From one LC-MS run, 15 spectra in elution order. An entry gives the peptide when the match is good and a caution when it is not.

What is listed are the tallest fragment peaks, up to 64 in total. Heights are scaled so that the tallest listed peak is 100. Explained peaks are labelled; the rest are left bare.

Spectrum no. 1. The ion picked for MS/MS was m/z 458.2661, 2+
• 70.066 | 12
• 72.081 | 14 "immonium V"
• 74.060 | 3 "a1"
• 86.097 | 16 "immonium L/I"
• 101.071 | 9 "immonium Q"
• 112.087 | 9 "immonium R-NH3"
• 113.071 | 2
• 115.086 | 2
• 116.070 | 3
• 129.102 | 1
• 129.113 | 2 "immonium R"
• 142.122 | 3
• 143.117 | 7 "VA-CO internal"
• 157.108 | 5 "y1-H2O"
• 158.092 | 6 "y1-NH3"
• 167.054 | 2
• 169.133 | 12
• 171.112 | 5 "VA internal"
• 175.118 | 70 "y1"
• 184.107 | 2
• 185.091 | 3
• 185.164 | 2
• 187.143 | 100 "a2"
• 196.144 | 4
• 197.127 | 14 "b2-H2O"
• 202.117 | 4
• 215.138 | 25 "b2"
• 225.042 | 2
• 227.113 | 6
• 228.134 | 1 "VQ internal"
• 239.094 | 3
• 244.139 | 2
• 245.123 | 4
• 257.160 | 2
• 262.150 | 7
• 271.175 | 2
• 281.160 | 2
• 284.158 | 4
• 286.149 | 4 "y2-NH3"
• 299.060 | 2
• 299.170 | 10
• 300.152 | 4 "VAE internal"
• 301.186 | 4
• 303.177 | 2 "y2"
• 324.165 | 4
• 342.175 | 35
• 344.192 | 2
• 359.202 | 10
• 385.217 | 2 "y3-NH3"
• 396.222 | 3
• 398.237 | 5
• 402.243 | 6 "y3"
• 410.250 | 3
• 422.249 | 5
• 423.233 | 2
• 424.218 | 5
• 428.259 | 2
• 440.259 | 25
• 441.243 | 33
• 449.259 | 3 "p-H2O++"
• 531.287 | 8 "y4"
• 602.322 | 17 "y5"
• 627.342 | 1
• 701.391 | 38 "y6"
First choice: TIVAEVQR [99%]
Molecular formula: C39H70N12O13
Precursor mass error: -1.0 ppm
Protein's organism: Nitrospira moscoviensis

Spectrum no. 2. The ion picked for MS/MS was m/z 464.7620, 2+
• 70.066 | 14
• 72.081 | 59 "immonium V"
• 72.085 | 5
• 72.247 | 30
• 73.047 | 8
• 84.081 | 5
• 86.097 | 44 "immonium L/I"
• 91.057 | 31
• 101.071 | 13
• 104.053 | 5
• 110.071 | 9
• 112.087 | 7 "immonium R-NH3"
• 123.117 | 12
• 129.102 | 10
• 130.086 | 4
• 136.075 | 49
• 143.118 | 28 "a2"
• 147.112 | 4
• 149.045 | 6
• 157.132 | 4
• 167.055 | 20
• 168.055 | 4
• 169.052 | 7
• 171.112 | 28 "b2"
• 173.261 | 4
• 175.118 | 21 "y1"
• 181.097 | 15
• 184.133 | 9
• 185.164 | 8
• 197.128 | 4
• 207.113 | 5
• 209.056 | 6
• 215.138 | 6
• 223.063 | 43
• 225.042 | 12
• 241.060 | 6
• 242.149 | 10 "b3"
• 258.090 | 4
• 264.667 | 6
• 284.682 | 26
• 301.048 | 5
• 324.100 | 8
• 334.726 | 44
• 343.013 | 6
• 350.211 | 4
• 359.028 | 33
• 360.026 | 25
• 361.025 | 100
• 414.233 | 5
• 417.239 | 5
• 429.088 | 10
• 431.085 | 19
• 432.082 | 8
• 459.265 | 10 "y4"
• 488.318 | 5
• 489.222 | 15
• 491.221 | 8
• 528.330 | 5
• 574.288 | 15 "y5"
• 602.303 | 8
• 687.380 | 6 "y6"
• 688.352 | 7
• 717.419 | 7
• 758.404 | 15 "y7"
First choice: VAALDGINR [99%]
Molecular formula: C39H69N13O13
Precursor mass error: -4.7 ppm
Protein's organism: Nitrospira moscoviensis

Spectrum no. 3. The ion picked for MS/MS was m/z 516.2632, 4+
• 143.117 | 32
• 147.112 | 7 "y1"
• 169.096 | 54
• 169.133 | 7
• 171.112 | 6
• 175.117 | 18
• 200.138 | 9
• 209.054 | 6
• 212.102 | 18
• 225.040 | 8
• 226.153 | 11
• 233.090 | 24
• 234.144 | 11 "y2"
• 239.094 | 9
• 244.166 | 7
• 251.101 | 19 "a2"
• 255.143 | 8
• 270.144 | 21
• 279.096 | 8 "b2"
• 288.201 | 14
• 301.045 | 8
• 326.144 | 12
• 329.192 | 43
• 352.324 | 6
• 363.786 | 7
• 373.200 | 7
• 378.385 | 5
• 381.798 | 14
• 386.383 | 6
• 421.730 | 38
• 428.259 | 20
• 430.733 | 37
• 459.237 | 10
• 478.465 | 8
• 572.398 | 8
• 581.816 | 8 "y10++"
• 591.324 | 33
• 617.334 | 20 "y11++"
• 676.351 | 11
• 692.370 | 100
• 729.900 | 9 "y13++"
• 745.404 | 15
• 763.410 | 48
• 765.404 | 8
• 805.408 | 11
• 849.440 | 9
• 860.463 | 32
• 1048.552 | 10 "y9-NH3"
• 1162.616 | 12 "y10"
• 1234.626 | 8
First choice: YDPNNPKAPNSDRFVLSK [90%]
Molecular formula: C91H140N26O29
Precursor mass error: -2.1 ppm
Protein's organism: Nitrospira moscoviensis
Likely interfering peptide: GIPATYVPGR, charge 2, m/z 515.78; its peaks: 171.112 b2, 175.117 y1, 329.192 y3, 428.259 y4, 591.324 y5, 692.370 y6, 763.410 y7, 860.463 y8

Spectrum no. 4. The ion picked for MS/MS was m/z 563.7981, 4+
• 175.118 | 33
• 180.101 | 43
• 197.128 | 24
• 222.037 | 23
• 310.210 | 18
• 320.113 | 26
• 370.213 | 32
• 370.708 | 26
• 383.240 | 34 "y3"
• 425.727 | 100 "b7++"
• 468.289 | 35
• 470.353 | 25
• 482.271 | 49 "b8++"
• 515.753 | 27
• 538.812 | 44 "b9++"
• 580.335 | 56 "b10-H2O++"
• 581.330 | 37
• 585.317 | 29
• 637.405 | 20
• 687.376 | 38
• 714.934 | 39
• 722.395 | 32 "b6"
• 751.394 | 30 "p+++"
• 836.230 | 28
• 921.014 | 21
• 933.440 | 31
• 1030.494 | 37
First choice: SRELVHQLLTFSQQSDHVK [90%]
Molecular formula: C98H158N30O31
Precursor mass error: -3.4 ppm
Protein's organism: Nitrospira moscoviensis

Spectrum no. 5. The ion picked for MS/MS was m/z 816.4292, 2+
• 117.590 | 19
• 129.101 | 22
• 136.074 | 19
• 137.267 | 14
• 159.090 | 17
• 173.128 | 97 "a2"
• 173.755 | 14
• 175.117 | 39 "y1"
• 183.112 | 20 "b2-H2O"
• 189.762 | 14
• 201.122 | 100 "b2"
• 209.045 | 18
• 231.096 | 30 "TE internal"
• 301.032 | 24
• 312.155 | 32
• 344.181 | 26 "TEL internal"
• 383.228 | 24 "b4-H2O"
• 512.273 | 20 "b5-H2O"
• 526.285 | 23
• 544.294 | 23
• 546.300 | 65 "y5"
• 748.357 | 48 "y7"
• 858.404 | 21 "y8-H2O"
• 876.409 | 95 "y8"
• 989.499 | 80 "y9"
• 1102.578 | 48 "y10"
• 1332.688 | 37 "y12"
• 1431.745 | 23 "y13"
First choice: TVVTELIQSDATAQR [99%]
Molecular formula: C68H118N20O26
Precursor mass error: -5.4 ppm
Protein's organism: Nitrospira moscoviensis

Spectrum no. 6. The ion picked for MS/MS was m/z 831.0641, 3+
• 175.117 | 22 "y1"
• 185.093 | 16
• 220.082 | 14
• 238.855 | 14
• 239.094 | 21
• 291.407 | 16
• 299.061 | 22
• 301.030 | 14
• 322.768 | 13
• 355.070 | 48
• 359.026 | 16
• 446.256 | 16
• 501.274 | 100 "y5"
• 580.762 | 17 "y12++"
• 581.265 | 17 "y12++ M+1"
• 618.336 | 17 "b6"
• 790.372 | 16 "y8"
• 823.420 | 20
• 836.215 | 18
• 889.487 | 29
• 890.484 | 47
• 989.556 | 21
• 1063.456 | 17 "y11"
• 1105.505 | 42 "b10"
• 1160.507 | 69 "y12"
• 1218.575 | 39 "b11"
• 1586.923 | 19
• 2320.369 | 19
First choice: AHPAIQWEGDLIPSGESSDPAASR [90%]
Molecular formula: C107H163N31O38
Precursor mass error: -2.8 ppm
Protein's organism: Nitrospira moscoviensis

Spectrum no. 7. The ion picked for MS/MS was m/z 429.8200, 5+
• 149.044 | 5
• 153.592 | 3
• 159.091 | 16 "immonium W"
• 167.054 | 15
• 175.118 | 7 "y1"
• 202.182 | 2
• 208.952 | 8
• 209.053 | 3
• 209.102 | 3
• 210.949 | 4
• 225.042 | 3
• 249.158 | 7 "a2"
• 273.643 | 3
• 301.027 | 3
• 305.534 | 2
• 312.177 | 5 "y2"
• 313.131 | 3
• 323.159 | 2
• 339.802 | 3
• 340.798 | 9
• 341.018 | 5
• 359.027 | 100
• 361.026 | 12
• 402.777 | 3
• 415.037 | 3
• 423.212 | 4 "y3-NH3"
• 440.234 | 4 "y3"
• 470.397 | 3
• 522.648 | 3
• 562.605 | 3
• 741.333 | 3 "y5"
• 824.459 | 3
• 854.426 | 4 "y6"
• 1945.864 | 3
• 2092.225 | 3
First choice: YILAHELGHAWLDWQHR [90%]
Molecular formula: C101H141N29O24
Precursor mass error: -3.2 ppm
Protein's organism: Nitrospira moscoviensis

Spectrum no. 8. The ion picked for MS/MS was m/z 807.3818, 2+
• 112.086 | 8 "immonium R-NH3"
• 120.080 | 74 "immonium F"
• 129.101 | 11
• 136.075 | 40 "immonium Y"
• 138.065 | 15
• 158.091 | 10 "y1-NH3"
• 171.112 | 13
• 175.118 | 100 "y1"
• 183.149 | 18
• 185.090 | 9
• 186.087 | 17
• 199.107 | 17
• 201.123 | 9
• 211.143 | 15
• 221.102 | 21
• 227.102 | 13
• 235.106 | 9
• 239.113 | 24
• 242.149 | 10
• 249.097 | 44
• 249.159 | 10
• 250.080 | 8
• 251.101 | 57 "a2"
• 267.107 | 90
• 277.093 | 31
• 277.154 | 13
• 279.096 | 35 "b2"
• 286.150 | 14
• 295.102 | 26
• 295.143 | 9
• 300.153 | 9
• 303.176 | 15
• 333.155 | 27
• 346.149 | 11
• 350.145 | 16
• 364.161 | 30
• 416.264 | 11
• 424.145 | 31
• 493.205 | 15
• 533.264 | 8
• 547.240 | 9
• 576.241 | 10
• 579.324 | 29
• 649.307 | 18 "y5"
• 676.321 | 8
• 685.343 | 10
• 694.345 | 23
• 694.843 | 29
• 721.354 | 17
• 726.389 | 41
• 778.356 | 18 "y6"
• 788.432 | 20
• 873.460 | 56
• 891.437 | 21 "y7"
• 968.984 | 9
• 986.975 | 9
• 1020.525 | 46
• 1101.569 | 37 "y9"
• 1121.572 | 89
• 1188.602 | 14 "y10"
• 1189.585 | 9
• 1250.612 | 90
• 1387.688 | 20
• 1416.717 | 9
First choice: DYFSPLIETQMNR [99%]
Molecular formula: C71H108N18O23S
Precursor mass error: -4.0 ppm
Protein's organism: Nitrospira moscoviensis

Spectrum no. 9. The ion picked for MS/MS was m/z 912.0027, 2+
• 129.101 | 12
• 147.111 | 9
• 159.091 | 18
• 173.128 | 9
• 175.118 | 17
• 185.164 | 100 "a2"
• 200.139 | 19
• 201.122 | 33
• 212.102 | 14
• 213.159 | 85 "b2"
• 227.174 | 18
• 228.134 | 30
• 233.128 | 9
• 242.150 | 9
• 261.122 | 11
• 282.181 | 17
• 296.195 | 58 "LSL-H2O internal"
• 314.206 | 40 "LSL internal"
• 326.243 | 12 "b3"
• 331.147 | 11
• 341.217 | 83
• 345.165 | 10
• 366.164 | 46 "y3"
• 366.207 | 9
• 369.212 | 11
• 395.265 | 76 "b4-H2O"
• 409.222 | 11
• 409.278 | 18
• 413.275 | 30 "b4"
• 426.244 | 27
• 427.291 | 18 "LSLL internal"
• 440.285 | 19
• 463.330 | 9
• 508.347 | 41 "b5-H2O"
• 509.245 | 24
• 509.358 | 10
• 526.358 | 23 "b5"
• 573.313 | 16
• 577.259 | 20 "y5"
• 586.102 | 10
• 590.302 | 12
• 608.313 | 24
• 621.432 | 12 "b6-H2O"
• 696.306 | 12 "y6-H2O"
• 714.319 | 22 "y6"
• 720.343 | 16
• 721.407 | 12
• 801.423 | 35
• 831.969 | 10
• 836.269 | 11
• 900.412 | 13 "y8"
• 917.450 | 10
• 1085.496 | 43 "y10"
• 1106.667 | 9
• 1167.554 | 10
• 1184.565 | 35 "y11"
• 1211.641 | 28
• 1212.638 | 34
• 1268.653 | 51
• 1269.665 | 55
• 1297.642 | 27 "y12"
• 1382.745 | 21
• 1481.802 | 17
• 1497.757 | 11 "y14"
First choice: LVLSLLVGQSVHPNPYS [99%]
Molecular formula: C84H135N21O24
Precursor mass error: -4.4 ppm
Protein's organism: Nitrospira moscoviensis
Likely interfering peptide: VIQVIGPVVDVEFPPGR, charge 2, m/z 911.01; its peaks: 175.118 y1, 341.217 b3, 426.244 y4, 440.285 b4, 573.313 y5, 801.423 y7, 1211.641 y11, 1268.653 y12

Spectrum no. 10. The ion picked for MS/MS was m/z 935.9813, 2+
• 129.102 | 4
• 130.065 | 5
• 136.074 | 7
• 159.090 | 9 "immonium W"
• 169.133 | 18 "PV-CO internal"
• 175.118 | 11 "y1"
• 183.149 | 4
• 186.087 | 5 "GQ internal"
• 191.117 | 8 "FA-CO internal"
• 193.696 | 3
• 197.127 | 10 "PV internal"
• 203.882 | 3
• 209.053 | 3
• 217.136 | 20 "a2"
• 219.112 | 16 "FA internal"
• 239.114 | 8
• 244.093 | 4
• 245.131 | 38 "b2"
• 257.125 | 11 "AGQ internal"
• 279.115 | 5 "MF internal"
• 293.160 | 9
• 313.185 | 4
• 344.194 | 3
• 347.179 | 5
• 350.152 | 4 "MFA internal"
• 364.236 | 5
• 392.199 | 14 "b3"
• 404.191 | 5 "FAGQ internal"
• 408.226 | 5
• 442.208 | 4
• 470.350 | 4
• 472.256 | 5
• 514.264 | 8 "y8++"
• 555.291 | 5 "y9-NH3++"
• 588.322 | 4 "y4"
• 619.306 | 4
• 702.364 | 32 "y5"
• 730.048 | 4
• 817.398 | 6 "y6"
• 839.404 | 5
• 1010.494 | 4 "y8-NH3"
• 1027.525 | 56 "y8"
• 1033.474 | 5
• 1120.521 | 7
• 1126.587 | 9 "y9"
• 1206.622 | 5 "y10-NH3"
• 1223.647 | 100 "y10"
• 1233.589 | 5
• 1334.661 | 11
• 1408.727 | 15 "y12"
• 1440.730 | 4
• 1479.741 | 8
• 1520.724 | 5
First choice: LMFAGQPVPLDNWQVR [99%]
Molecular formula: C86H131N23O22S
Precursor mass error: -4.2 ppm
Protein's organism: Nitrospira moscoviensis
Likely interfering peptide: LLHTLMNESM[+15.9949]VWTLSGHTFWTER, charge 3, m/z 935.78; its peaks: 839.404 y6, 1033.474 y8, 1233.589 y10, 1520.724 y12

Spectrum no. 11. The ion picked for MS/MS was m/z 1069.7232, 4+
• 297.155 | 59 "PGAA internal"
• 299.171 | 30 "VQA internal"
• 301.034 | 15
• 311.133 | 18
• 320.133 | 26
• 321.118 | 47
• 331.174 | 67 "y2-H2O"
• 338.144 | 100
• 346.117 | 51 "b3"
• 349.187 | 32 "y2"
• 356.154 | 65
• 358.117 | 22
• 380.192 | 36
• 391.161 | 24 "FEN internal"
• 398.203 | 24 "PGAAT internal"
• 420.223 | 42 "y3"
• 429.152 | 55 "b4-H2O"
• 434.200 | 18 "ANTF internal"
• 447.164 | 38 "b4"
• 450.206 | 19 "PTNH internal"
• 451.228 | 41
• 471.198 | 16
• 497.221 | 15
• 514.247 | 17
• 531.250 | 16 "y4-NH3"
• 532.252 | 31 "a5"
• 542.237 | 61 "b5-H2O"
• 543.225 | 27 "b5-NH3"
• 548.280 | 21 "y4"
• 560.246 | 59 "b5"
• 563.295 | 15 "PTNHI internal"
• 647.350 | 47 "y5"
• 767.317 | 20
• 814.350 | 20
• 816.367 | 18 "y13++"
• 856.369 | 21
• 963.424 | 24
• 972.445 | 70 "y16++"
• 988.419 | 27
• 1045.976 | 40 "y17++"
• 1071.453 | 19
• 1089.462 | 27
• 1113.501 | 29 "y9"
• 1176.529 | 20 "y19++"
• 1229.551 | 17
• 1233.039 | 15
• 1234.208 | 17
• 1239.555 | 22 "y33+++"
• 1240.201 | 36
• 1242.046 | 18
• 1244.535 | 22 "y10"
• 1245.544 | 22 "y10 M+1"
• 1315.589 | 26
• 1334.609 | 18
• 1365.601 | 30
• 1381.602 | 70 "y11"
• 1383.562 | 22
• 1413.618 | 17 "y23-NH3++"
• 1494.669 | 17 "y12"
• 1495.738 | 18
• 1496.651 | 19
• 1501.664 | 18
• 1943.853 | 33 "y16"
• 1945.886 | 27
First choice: ANC[+57.0215]TLPGAATGC[+57.0215]STANTFENFFPTNHIHMGYMDVQAW[+15.9949]K [90%]
Molecular formula: C186H271N51O58S4
Precursor mass error: -1.6 ppm
Protein's organism: Nitrospira moscoviensis

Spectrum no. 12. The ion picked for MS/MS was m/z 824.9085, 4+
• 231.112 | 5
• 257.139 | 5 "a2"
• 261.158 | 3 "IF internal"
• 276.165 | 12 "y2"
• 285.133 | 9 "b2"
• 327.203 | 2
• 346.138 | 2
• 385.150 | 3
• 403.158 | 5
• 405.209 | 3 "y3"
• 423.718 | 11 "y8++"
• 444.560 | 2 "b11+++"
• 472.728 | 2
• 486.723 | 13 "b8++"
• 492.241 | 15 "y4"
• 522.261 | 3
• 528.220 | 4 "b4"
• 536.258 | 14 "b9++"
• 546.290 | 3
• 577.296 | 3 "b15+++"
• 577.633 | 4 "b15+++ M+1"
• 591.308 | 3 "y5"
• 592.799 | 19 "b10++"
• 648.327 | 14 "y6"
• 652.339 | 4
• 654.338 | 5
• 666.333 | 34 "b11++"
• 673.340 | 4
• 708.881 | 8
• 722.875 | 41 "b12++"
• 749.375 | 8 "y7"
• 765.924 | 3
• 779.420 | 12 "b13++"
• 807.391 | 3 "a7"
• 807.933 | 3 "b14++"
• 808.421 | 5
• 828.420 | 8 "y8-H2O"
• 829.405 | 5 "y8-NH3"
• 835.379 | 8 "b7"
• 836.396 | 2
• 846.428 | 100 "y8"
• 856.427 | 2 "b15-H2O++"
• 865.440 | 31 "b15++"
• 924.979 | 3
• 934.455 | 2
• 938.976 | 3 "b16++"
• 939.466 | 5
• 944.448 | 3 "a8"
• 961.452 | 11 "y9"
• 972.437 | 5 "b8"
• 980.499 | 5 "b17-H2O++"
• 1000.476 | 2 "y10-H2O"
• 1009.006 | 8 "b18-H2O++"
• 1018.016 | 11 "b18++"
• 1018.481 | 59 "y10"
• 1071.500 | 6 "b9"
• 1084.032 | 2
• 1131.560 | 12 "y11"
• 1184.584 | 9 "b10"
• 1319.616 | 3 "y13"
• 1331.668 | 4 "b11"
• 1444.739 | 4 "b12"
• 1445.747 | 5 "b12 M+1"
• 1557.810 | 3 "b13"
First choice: HFQDLGHHVIFLIGDFTGMIGDPTGVSETR [99%]
Molecular formula: C148H222N40O44S
Precursor mass error: -1.1 ppm
Protein's organism: Nitrospira moscoviensis

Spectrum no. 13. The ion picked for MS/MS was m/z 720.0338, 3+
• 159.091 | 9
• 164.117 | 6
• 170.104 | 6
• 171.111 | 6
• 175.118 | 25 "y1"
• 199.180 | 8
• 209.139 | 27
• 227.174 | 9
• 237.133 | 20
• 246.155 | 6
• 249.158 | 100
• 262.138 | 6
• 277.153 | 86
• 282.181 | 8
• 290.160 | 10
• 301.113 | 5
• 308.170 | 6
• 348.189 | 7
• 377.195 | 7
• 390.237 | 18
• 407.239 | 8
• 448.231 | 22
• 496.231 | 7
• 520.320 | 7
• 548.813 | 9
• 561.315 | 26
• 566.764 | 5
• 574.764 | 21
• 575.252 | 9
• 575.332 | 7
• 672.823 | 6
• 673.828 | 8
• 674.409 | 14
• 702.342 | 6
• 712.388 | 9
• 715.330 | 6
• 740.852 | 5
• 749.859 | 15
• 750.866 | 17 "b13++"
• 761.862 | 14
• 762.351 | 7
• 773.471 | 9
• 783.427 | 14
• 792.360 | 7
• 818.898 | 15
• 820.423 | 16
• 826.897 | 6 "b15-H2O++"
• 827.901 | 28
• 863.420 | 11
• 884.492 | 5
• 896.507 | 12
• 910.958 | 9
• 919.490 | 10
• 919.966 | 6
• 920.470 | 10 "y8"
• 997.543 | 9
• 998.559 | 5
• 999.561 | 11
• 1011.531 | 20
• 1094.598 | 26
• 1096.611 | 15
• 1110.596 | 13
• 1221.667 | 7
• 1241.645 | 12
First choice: ALADGYNLYTRFDGLAELR [60%]
Likely interfering peptide: HVAVIGAGDVMVDIAHWLTR, charge 3, m/z 720.72; its peaks: 237.133 b2, 308.170 b3, 407.239 b4, 575.332 y4, 712.388 y5, 783.427 y6, 896.507 y7, 1011.531 y8, 1241.645 y10

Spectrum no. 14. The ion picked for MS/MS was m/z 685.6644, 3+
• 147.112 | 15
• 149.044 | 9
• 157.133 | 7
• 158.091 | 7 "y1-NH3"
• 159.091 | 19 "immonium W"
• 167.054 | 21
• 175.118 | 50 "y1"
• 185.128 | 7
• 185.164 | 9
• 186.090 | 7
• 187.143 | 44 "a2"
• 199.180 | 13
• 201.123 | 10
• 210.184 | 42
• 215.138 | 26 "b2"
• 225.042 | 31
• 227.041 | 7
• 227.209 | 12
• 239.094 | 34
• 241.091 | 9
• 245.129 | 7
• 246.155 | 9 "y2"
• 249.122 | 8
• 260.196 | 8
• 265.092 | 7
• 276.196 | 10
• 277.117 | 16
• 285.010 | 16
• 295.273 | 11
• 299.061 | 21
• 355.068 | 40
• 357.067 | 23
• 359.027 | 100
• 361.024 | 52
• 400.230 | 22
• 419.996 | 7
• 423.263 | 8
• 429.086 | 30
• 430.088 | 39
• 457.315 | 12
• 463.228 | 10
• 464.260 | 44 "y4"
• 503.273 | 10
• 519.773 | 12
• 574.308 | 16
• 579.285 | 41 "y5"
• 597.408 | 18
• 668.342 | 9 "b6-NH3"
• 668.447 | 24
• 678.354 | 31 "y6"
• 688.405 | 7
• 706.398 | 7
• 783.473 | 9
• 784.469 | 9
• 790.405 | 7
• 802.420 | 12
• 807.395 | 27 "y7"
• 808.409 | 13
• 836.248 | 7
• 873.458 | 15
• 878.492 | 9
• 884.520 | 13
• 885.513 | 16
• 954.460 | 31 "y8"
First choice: TILWNGPMGMFEVDAFAR [90%]
Molecular formula: C94H139N23O25S2
Precursor mass error: -2.0 ppm
Protein's organism: Nitrospira moscoviensis

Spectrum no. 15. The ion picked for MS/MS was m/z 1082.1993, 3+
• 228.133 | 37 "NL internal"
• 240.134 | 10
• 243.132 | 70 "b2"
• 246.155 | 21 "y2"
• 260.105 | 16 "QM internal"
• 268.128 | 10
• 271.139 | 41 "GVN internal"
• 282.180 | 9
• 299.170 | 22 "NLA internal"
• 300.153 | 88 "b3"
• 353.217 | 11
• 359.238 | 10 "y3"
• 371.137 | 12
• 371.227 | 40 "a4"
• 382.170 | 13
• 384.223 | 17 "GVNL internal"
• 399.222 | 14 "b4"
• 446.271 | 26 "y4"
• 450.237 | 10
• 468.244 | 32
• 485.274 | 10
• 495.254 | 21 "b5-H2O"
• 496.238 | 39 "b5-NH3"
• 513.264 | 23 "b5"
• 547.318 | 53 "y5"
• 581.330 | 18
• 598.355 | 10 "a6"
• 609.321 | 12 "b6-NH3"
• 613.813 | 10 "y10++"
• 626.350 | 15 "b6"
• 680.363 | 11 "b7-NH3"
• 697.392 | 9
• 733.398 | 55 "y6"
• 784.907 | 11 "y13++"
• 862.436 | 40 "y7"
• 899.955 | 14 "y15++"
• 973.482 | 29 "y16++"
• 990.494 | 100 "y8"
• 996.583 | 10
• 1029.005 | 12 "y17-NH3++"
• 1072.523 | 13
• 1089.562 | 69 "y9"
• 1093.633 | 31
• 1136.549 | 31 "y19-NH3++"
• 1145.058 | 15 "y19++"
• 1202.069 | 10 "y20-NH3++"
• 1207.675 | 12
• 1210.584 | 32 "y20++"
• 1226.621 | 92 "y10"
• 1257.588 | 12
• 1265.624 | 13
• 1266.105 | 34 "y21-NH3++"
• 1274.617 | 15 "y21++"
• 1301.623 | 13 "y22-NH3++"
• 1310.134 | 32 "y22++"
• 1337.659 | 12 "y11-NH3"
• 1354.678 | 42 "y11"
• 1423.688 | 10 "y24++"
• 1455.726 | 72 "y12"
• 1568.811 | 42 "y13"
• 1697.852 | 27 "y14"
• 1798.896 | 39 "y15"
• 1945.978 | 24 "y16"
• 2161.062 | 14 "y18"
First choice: LEGVNLAQMQSQFTELTQHVQEWTSLAR [99%]
Molecular formula: C141H222N40O46S
Precursor mass error: -6.8 ppm
Protein's organism: Nitrospira moscoviensis

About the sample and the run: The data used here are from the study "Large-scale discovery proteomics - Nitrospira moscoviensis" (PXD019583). Sample species: Nitrospira moscoviensis. Deep discovery proteomics of the nitrite-oxidizing bacterium Nitrospira moscoviensis grown on nitrite in a membrane bioreactor, to confirm expression of a genome-scale metabolic model. A soluble/whole-cell protein digest was split into 8 high pH reversed-phase fractions, and a membrane protein fraction was digested with five protease schemes; each was injected in duplicate. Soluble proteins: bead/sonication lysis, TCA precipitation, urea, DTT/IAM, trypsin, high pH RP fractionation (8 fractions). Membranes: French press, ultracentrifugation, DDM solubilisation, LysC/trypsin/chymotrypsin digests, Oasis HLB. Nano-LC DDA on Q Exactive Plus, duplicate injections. Conditions of this sample: run type: fraction series; strain: M-1; genome: NZ_CP011801.1; material: cells; medium: NOB mineral salts medium with nitrite; setting: membrane bioreactor, steady state; extract: soluble protein fraction, high pH reversed-phase fractionated; fraction: high pH fraction 8. The proteins were cleaved with trypsin.